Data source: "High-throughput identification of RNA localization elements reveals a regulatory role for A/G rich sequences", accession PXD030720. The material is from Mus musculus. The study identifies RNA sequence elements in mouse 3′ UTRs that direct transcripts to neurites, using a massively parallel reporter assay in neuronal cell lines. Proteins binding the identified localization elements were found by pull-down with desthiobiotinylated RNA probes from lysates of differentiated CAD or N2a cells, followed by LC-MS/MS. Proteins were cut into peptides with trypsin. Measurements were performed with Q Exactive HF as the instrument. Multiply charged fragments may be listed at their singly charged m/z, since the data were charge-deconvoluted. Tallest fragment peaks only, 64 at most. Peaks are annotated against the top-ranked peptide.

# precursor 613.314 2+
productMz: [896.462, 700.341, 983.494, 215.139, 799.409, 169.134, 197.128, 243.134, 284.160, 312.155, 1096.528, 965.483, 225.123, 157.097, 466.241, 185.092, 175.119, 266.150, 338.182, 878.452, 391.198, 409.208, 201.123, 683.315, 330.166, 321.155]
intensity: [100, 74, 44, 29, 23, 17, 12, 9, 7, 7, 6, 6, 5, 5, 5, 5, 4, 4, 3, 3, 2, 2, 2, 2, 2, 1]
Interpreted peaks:
SP-CO internal	157.097
PV-CO internal	169.134
y1	175.119
SP internal	185.092
PV internal	197.128
LS internal	201.123
a2	215.139
b2-H2O	225.123
b2	243.134
SPV-H2O internal	266.150
SPV internal	284.160
b3-H2O	312.155
y2-NH3	321.155
b3	330.166
y2	338.182
b4-H2O	409.208
y3	466.241
y5-NH3	683.315
y5	700.341
y6	799.409
y7-H2O	878.452
y7	896.462
y8-H2O	965.483
y8	983.494
Interpretation: ELSPVSFQYR (confident, 99%)
Theoretical neutral mass: 1224.6139 Da | Intensity explained: 98% | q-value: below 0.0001 | Observed mass: 1224.613 Da | Stretches of unproven order: E1-L2, S6-F7